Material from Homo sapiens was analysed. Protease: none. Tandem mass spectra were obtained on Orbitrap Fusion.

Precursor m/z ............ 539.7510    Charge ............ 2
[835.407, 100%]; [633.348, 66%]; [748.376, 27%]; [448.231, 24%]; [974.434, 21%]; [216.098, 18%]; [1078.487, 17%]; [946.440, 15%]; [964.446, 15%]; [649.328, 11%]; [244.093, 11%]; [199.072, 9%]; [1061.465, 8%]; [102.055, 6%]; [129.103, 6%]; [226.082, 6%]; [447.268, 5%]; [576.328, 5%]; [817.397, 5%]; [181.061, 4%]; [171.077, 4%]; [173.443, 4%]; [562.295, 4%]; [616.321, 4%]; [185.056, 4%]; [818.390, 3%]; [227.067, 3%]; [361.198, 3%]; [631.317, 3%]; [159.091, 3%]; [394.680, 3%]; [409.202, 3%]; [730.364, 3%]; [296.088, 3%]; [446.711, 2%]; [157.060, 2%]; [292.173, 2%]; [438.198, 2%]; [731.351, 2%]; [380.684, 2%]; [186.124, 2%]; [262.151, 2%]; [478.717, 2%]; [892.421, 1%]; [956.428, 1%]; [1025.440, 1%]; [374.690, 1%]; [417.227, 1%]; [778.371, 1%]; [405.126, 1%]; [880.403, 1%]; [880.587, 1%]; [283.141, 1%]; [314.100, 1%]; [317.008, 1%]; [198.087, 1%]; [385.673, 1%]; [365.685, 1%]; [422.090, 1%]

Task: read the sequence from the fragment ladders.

The neutral mass is 1077.487 Da for the 2+ precursor at m/z 539.7510.

Series: y; read from: C-terminus; start: water plus a proton (19.018):
y2 361.198: +342.180 = possibly R + W
y3 448.231: +87.033 = S
y4 576.328: +128.097 = K
y5 633.348: +57.020 = G
y6 748.376: +115.028 = D
y7 835.407: +87.031 = S
y8 964.446: +129.039 = E
Last y ion to MH+: 114.05 = N

From these steps alone: NESDGKS[342.180].

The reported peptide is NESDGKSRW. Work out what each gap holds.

The gap of 342.180 is RW, calculated 342.180.
Peptide mass: 1077.484 Da (calculated).

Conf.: 0.99
Peaks accounted for:
835.407  y7
633.348  y5
748.376  y6
448.231  y3
216.098  a2
1078.487  precursor
946.440  y8-H2O
964.446  y8
244.093  b2
102.055  imm E
226.082  b2-H2O
576.328  y4
817.397  y7-H2O
616.321  y5-NH3
227.067  b2-NH3
361.198  y2
159.091  imm W
409.202  y7-H2O(2+)
730.364  y6-H2O
731.351  y6-NH3
186.124  int. GK
374.690  y6(2+)
314.100  b3-NH3
365.685  y6-H2O(2+)